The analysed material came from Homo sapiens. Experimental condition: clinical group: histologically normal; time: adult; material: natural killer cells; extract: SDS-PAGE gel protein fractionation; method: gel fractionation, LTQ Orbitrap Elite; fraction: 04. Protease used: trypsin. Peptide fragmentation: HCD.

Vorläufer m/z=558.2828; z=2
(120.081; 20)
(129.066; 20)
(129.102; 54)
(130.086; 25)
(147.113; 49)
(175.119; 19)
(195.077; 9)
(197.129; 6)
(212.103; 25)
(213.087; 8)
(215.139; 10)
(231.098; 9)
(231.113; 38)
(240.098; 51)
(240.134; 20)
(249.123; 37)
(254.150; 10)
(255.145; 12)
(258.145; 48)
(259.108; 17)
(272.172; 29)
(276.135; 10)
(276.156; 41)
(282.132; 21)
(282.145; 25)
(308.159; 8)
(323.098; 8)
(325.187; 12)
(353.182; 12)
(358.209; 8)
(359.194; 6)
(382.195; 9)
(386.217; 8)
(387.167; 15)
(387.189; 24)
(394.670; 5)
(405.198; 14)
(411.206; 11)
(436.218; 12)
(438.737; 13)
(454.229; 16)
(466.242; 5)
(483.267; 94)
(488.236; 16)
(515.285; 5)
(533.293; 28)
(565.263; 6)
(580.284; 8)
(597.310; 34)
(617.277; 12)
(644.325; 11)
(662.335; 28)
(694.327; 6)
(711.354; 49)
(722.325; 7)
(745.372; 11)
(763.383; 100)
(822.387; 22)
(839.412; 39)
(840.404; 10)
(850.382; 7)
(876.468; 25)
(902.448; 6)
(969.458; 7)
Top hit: [-17.0265]-QQITEKEEK
Confidence: 0.99
Mods: cyclisation to pyroglutamate on the N-terminus; Elemental formula: C47H78N12O19; Calculated mass: 1114.5506 Da; Matched intensity: 52%; Cleavages seen: 7 of 8
Matched peaks: 129.102 [y1-H2O+] | 130.086 [y1-NH3+] | 147.113 [y1+] | 197.129 [IT-H2O internal] | 212.103 [a2+] | 213.087 [TE-H2O internal] | 215.139 [IT internal] | 231.098 [TE internal] | 240.098 [b2+] | 258.145 [y2-H2O+] | 276.156 [y2+] | 325.187 [a3+] | 353.182 [b3+] | 359.194 [TEK internal] | 382.195 [y6++] | 387.189 [y3-H2O+] | 405.198 [y3+] | 436.218 [b4-H2O+] | 438.737 [y7++] | 454.229 [b4+] | 488.236 [TEKE internal] | 515.285 [y4-H2O+] | 533.293 [y4+] | 565.263 [b5-H2O+] | 644.325 [y5-H2O+] | 662.335 [y5+] | 745.372 [y6-H2O+] | 763.383 [y6+] | 840.404 [b7+] | 876.468 [y7+] | 969.458 [b8+]